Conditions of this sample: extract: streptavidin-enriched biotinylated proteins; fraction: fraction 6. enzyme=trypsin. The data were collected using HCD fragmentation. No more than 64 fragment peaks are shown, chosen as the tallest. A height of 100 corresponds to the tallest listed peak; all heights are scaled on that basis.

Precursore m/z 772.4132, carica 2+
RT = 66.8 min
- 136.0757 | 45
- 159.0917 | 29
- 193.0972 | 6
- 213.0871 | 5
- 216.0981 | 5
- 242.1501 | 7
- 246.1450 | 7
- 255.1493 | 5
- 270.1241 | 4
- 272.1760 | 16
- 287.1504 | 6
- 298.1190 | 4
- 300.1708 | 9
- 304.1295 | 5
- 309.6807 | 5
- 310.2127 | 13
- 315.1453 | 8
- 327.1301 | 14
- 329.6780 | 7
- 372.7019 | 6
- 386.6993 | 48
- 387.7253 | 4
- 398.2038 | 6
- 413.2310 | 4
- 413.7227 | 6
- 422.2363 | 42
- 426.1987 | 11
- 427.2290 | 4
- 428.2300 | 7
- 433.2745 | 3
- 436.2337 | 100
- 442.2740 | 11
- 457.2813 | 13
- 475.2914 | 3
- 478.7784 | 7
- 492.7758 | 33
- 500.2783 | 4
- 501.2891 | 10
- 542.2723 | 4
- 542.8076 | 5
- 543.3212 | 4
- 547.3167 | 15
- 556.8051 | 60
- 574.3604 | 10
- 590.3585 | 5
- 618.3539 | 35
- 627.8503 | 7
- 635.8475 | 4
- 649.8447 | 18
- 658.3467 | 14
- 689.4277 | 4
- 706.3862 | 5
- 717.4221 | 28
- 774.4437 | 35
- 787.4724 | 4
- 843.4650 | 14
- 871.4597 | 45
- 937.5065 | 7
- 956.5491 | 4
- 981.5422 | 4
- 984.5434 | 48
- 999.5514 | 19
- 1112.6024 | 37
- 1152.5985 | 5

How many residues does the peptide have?
The peptide is 10 residues long.

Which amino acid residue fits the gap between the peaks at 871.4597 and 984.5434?
Gap: 113.0837 | Match: leucine or isoleucine (L/I) | Residue mass: 113.0841

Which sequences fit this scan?
[TMTpro]-HTDNVIQWLN
Confidence: almost certain
Not ruled out: none

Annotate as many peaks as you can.
imm W 159.0917
IQ internal 242.1501
y2 246.1450
WL-CO internal 272.1760
QW-CO internal 287.1504
WL internal 300.1708
QW internal 315.1453
b5-H2O++ 427.2290
IQW internal 428.2300
b5++ 436.2337
b1 442.2740
b6++ 492.7758
y4-H2O 542.2723
b2 543.3212
b7++ 556.8051
b8++ 649.8447
b3 658.3467
b9++ 706.3862
a5 843.4650
b5 871.4597
a6 956.5491
b6 984.5434
b7 1112.6024

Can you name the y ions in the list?
y2.

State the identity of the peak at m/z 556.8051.
The annotation at m/z 556.8051 is b7++, which stands for the first 7 residues (HTDNVIQ), charge 2+.

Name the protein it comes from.
Ras GTPase-activating-like protein IQGAP1 (Iqgap1, Q9JKF1), residues 112 to 121 (not unique: other genes encoding it, 1).

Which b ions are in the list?
b1, b2, b3, b5, b6, b7, b8 and b9.